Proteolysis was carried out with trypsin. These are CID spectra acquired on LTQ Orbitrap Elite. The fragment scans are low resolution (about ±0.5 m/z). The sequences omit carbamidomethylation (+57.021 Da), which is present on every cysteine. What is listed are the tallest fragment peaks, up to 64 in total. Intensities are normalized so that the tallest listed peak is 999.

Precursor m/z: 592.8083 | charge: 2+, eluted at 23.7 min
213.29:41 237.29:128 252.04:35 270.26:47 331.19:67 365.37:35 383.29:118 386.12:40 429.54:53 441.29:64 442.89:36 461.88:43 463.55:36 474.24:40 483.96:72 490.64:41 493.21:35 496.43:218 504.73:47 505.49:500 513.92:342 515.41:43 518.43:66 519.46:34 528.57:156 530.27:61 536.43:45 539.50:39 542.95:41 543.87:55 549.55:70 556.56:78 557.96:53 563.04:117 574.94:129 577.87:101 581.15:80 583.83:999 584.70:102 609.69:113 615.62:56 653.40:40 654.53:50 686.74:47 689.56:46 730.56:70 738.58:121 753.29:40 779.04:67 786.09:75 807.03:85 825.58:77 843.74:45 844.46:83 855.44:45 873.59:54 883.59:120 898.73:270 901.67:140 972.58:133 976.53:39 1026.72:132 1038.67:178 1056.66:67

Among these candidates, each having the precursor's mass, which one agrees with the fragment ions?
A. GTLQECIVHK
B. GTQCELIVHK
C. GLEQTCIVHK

Choose B, GTQCELIVHK.

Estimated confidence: 99%
Peak assignments:
ion	m/z
b(3)-NH3	270.26
y(3)-H2O	365.37
y(3)	383.29
y(4)	496.43
y(8) 2+	513.92
parent-H2O 2+	583.83
y(5)	609.69
b(6)	689.56
y(6)	738.58
b(8)-H2O	883.59
y(7)	898.73
b(8)	901.67
y(8)	1026.72
b(9)	1038.67